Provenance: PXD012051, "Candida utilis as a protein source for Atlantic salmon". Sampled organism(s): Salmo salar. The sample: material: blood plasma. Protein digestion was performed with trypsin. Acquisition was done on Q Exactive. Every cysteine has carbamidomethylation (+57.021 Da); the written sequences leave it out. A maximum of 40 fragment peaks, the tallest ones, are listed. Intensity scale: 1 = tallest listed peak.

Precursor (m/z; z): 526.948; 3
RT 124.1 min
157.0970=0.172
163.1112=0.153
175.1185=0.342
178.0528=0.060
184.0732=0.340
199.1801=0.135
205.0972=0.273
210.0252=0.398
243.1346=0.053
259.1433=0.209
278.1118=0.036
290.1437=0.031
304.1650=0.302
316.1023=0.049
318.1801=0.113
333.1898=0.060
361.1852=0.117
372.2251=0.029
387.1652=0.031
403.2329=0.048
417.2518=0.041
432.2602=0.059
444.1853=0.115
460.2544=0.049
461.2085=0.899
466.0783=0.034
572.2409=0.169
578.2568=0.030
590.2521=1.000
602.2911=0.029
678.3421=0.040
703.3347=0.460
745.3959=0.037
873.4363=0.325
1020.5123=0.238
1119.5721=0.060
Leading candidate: GVGFVVFGLIEGNDR (prob. 0.99)
Mods: none; Chemical formula: C72H111N19O21; Calculated mass: 1577.8202 Da; Bond coverage: 10 of 14; Measured neutral mass: 1577.822 Da; Order taken from the database: G1-V2, G3-F4, G8-L9, G12-N13
Peak identities: 175.1185 y1, 290.1437 y2, 461.2085 y4, 590.2521 y5, 703.3347 y6, 873.4363 y8, 1020.5123 y9, 1119.5721 y10, 157.0970 b2, 361.1852 b4, 460.2544 b5, 387.1652 y3-NH3, 444.1853 y4-NH3, 572.2409 y5-H2O, 745.3959 b8-H2O, 333.1898 a4, 432.2602 a5, 205.0972 internal GF, 243.1346 internal IE, 304.1650 internal VGF, 318.1801 internal FGL, 403.2329 internal VGFV, 417.2518 internal VFGL